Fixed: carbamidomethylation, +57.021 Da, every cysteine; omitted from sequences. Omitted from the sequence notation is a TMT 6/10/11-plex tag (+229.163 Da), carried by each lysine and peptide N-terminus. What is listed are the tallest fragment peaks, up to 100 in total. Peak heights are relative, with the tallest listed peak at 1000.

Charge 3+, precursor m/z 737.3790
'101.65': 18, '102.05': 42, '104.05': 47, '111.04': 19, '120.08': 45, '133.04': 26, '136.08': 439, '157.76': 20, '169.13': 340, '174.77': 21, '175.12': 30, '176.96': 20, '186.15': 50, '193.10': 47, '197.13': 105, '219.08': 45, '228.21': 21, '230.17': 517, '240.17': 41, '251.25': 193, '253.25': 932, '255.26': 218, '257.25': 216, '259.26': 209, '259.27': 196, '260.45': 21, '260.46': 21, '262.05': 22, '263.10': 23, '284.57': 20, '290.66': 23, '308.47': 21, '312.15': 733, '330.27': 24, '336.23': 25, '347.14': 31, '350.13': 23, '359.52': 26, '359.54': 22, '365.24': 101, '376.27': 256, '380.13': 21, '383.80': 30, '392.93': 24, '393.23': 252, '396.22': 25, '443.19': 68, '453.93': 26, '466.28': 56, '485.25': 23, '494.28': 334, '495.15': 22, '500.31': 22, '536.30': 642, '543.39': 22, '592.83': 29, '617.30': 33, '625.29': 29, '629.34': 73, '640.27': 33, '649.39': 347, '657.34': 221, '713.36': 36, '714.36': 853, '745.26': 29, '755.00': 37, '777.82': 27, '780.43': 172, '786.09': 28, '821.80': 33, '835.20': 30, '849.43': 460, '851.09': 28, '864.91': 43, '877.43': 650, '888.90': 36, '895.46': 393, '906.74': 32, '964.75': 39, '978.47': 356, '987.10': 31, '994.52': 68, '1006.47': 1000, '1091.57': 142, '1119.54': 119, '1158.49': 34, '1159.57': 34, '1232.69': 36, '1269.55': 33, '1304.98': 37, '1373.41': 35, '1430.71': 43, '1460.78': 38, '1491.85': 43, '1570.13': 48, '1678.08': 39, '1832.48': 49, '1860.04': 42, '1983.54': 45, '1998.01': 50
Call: YTYGYEIPVDMLCK, 99%
Elemental formula: C96[13C]8H158N18[15N]2O28S2 | Monoisotopic mass: 2209.1205 Da | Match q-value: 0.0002 | Species: Mytilus galloprovincialis | Neutral mass: 2209.115 Da
Assigned peaks: 102.05 is E immonium, 104.05 is M immonium, 133.04 is C(cam) immonium, 136.08 is Y immonium, 169.13 is int(PV-CO), 197.13 is int(PV), 230.17 is cleaved tag, 312.15 is int(PVD), 350.13 is int(GYE), 365.24 is a1, 376.27 is y1, 393.23 is b1, 443.19 is int(PVDM), 466.28 is a2, 494.28 is b2, 536.30 is y2, 629.34 is a3, 649.39 is y3, 657.34 is b3, 714.36 is b4, 780.43 is y4, 849.43 is a5, 877.43 is b5, 895.46 is y5, 978.47 is a6, 994.52 is y6, 1006.47 is b6, 1091.57 is y7, 1119.54 is b7, 1430.71 is b10

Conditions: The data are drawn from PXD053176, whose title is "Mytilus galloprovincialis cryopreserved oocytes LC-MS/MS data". The origin of the sample is Mytilus galloprovincialis. Recorded for this sample: material: oocytes; multiplexed conditions: seawater control, DMSO 1.5 M, ethylene glycol 1.5 M, each cryoprotectant with flash freezing or monitored slow freezing; fraction: 5. The protease here was trypsin. Instrument of acquisition: LTQ Orbitrap Elite.